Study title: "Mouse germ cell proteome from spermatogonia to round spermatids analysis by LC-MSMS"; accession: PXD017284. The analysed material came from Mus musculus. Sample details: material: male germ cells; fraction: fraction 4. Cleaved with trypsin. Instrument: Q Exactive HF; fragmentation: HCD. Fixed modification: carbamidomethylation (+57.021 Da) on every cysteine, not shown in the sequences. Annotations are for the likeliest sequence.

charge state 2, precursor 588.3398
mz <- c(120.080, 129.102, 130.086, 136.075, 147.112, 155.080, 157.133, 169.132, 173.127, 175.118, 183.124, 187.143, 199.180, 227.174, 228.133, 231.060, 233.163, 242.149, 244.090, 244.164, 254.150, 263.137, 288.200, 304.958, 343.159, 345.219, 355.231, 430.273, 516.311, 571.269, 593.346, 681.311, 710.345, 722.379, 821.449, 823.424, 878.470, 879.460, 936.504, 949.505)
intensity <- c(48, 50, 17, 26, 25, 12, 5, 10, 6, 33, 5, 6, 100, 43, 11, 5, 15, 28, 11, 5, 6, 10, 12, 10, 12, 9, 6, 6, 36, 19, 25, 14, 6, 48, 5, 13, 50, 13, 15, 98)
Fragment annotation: 175.118 is y(1) | 430.273 is y(4) | 593.346 is y(5) | 722.379 is y(6) | 821.449 is y(7) | 878.470 is y(8) | 949.505 is y(9) | 227.174 is b(2) | 355.231 is b(4) | 199.180 is a(2) | 228.133 is int(AGV) | 242.149 is int(LAG) | 263.137 is int(YV) | 136.075 is Imm-Y
Rank 1: LLAGVEYVVGR (secure, 99%)
PTMs: none
Elemental formula: C54H90N14O15
Calculated monoisotopic mass: 1174.6710 Da
Share of listed intensity explained: 56%
Cleavages seen: 7 of 10
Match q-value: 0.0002
Precursor neutral mass: 1174.665 Da
Residues whose order the peaks leave open: V8-G10